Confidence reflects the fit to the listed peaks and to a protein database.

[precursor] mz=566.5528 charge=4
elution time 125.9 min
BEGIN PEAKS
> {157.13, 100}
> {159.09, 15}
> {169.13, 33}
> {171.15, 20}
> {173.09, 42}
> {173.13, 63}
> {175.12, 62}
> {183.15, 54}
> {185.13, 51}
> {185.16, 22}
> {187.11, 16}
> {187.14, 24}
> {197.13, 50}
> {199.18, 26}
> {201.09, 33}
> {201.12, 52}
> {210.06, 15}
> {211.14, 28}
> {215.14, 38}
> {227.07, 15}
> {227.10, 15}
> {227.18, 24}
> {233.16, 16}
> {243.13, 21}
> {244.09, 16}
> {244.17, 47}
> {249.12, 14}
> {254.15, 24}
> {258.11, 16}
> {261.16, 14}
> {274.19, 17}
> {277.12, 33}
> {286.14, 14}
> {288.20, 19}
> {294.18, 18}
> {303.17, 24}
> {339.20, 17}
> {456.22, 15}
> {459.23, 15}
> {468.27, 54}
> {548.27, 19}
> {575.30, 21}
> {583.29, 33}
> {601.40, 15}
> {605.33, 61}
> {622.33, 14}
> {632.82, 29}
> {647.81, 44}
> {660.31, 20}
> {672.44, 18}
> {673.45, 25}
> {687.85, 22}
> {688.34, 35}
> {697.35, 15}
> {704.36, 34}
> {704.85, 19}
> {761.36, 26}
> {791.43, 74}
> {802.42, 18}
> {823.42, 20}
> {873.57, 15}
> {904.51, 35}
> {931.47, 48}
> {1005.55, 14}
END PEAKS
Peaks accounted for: 175.12 is y1 +R; 274.19 is y2 +V; 468.27 is y4 +GH; 605.33 is y5 +H; 303.17 is y5 2+; 791.43 is y7 +SV; 904.51 is y8 +I; 1005.55 is y9 +T; 575.30 is y11 2+ +GS; 632.82 is y12 2+ +D; 185.13 is b2 +AL; 687.85 is y13-H2O 2+; 688.34 is y13-NH3 2+; 931.47 is y17-NH3 2+; 254.15 is b3-H2O; 157.13 is a2; 244.17 is a3; 339.20 is PLQ internal
Putative peptide: ALSIFEPLQDGSTISVHGHVR (very strong, 99%)
Mods: none
Molecular formula: C100H159N29O31
Theoretical neutral mass: 2262.1757 Da
Share of listed intensity explained: 39%
Source protein: Galectin (lec-10, G5EBV4)
Location: 12-32
Taxon: Caenorhabditis elegans
Precursor neutral mass: 2262.182 Da
Termini: one end was not made by the enzyme

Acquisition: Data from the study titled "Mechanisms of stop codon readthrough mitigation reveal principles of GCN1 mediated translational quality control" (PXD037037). Species in the dataset: Caenorhabditis elegans and Homo sapiens. The peptides come from proteins digested with trypsin. Mass spectrometer: Q Exactive HF. Fragmentation method: HCD.